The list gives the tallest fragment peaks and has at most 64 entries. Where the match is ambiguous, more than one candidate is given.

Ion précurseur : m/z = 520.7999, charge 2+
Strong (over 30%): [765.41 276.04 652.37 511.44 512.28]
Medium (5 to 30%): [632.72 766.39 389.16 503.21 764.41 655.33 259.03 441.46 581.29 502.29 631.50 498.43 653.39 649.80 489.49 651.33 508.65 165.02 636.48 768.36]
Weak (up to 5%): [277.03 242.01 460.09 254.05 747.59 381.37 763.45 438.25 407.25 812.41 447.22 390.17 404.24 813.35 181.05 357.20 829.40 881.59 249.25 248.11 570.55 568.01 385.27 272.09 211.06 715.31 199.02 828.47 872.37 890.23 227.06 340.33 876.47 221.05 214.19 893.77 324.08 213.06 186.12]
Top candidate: FQIATVTEK[+4.0251]
Match confidence: 99%
Molecular formula: C47H73[2H]4N11O15 | Bonds covered: 4 of 8 | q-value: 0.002 | Organism: Homo sapiens | Order not shown by the fragments: T5-K9
Peak identities: y5 (581.29) | y6 (652.37) | y7 (765.41) | y8++ (447.22) | b2 (276.04) | b3 (389.16) | b4 (460.09) | b2-NH3 (259.03) | a2 (248.11) | prec-H2O++ (511.44) | b3 isotope (390.17) | y6 isotope (653.39) | y7 isotope (766.39)

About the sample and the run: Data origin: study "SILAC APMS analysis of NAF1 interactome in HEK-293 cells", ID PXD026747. This sample is of Homo sapiens origin. Sample conditions: strain: Flp-In T-REx 293; material: cells; time: 3 h induction. Cleaved with trypsin. Analysis was carried out on LTQ Orbitrap Elite. Fragment m/z values are accurate only to about 0.5.